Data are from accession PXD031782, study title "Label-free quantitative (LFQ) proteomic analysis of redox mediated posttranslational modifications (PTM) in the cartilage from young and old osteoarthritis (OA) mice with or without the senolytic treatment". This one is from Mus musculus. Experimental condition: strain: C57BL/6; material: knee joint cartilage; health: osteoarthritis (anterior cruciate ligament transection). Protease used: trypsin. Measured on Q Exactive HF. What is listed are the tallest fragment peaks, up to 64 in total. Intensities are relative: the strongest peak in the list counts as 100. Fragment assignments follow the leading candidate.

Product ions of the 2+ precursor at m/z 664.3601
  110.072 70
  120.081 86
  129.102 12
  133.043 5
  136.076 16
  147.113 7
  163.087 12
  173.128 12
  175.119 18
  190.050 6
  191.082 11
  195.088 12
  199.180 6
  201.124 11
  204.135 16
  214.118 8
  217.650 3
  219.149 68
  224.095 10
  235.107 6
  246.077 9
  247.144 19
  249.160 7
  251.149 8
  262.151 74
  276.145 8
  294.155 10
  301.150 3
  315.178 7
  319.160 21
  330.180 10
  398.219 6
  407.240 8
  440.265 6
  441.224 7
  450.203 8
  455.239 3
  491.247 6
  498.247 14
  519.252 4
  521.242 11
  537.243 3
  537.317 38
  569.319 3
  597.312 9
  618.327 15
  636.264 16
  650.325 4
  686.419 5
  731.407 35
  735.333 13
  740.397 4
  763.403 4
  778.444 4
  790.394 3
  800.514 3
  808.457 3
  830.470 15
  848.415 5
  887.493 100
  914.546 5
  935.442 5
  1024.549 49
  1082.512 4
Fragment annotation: 175.119 y1 +R; 262.151 y2 +S; 519.252 y5 +AAD; 618.327 y6 +V; 731.407 y7 +I; 830.470 y8 +V; 887.493 y9 +G; 1024.549 y10 +H; 569.319 y11++ +L; 191.082 b1 +(carb)-F; 441.224 b3 +LH; 498.247 b4 +G; 597.312 b5 +V; 301.150 y6-NH3++; 163.087 a1; 195.088 int(HG); 251.149 int(LH); 294.155 int(HGV); 407.240 int(LHGV); 110.072 Imm-H; 120.081 Imm-F
What it could be:
1) (carb)-FLHGVIVAADSR, good, 85%
2) another sequence or form, speculative, 15%
PTMs: carbamylation on the N-terminus
Formula: C59H94N18O17
Mass error: +0.9 ppm
Explained intensity: 57%
Cleavages seen: 9 of 11
Protein: Proteasome subunit beta type-5 (Psmb5, O55234)
Protein positions: 67-78
Residues whose order the peaks leave open: A8-D10